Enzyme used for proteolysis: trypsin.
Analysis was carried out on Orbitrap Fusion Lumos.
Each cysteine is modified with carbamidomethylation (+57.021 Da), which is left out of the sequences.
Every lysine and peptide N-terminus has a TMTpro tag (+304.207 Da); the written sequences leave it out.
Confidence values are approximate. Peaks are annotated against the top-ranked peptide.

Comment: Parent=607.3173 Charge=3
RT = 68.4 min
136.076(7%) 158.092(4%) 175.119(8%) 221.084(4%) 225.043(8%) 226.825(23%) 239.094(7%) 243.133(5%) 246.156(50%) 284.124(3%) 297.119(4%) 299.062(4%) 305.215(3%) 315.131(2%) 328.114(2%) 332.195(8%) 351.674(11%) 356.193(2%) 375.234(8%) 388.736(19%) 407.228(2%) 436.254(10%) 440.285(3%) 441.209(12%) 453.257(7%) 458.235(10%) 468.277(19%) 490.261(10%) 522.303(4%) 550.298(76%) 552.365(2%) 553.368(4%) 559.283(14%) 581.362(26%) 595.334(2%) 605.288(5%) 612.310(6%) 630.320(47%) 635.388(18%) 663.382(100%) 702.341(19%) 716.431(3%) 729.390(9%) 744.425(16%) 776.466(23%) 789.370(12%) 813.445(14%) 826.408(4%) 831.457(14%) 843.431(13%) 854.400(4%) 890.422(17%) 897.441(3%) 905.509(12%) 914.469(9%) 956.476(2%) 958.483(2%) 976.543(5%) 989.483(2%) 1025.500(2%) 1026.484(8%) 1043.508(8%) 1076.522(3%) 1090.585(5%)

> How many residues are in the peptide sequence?
The peptide is 13 residues long.

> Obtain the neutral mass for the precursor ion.
Take the m/z, subtract 1.00728, multiply what remains by 3, and you get 1818.930 Da.

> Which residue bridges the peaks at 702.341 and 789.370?
Between the peaks lies a gap of 87.029, matching serine (S), for which the residue mass is 87.032.

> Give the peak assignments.
175.119 = y1, 375.234 = y3, 490.261 = y4, 605.288 = y5, 702.341 = y6, 351.674 = y6²⁺, 789.370 = y7, 890.422 = y8, 989.483 = y9, 1076.522 = y10, 468.277 = b1, 581.362 = b2, 744.425 = b3, 831.457 = b4, 158.092 = y1-NH3, 813.445 = b4-H2O, 440.285 = a1, 553.368 = a2, 716.431 = a3, 328.114 = internal PDD, 136.076 = imm(Y), 305.215 = intact tag

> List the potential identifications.
1. YLYSVTSPDDSLR, confident
Probably mixed in: MNIIEANVATPDAR/3 at m/z 607.00, with 246.156 = y2, 458.235 = y4, 550.298 = b2, 559.283 = y5, 630.320 = y6, 663.382 = b3, 729.390 = y7, 776.466 = b4, 843.431 = y8, 905.509 = b5, 914.469 = y9, 976.543 = b6, 1043.508 = y10, 1090.585 = b7